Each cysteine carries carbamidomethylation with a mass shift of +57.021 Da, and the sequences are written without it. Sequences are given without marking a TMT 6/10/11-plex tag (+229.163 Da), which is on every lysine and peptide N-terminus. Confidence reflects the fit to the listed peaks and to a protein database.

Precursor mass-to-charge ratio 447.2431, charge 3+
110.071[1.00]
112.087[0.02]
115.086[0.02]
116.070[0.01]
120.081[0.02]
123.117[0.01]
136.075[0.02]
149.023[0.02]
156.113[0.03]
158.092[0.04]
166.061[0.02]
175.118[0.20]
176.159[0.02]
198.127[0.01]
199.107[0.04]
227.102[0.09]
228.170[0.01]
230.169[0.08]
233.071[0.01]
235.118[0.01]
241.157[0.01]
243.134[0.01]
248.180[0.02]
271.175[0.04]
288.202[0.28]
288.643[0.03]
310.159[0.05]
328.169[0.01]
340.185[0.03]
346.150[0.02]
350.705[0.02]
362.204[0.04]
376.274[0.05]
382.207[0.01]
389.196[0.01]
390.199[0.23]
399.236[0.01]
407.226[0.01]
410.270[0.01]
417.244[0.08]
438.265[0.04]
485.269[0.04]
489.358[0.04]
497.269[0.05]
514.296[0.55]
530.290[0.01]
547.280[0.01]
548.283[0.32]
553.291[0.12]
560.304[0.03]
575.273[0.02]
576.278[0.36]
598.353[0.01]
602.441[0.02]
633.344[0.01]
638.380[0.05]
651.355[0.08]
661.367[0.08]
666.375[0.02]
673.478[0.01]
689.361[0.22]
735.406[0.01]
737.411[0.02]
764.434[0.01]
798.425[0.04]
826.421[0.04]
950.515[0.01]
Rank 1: CWLHPELR (prob. 0.99)
Mods: only the fixed ones; Calculated mass: 1338.7070 Da; Precursor error: +0.4 ppm; Intensity explained: 82%; Bonds covered: 7 of 7; Source protein: G-patch domain-containing protein (NEMVEDRAFT_v1g238857, A7RK31); Protein positions: 365-372; Taxon: Nematostella vectensis; Precursor neutral mass: 1338.707 Da
Annotation: 175.118: y_1, 288.202: y_2, 417.244: y_3, 514.296: y_4, 651.355: y_5, 764.434: y_6, 950.515: y_7, 390.199: b_1, 576.278: b_2, 689.361: b_3, 826.421: b_4, 158.092: y_1-17, 271.175: y_2-17, 399.236: y_3-18, 497.269: y_4-17, 633.344: y_5-18, 362.204: a_1, 548.283: a_2, 661.367: a_3, 798.425: a_4, 199.107: internal PE-28, 227.102: internal PE, 235.118: internal HP, 243.134: internal EL, 340.185: internal PEL, 110.071: imm. H, 112.087: imm. R-17, 230.169: intact tag

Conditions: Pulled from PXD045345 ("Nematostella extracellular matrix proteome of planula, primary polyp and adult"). Sampled organism(s): Nematostella vectensis. Conditions of this sample: material: decellularized mesoglea (extracellular matrix). Digestion enzyme: trypsin. MS used: Q Exactive.